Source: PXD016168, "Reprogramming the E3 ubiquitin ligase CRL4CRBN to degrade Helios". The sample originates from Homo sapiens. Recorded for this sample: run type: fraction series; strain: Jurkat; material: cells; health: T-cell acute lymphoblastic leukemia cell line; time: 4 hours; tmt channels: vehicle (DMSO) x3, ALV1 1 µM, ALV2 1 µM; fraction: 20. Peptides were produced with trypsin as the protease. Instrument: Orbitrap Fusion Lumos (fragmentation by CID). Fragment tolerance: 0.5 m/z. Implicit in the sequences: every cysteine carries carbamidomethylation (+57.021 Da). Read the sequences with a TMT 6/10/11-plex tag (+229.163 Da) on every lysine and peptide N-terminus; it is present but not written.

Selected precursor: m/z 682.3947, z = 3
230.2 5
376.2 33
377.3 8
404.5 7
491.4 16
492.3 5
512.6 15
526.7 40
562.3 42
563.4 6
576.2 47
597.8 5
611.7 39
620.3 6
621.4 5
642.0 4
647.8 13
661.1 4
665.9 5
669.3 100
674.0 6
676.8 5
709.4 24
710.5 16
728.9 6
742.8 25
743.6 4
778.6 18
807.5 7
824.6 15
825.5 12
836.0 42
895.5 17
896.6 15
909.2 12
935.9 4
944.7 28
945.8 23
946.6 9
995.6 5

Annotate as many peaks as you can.
mz,ion
376.2,y1
491.4,y2
562.3,y3
709.4,y4
824.6,y5
895.5,y6
807.5,b3
404.5,b3^2
526.7,b5^2
576.2,b6^2
611.7,b7^2
669.3,b8^2
742.8,b9^2
676.8,precursor-H2O^3
377.3,y1 M+1
492.3,y2 M+1
563.4,y3 M+1

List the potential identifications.
KYGPFVADFADK (very high)

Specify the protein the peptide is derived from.
ATP synthase peripheral stalk subunit b, mitochondrial (ATP5PB, P24539), residues 115 to 126.

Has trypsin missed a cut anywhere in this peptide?
n = 1; after K1.

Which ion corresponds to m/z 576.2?
That's b6^2 at m/z 576.2, in other words the first 6 residues (KYGPFV), charge 2+.

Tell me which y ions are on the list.
y1, y2, y3, y4, y5 and y6.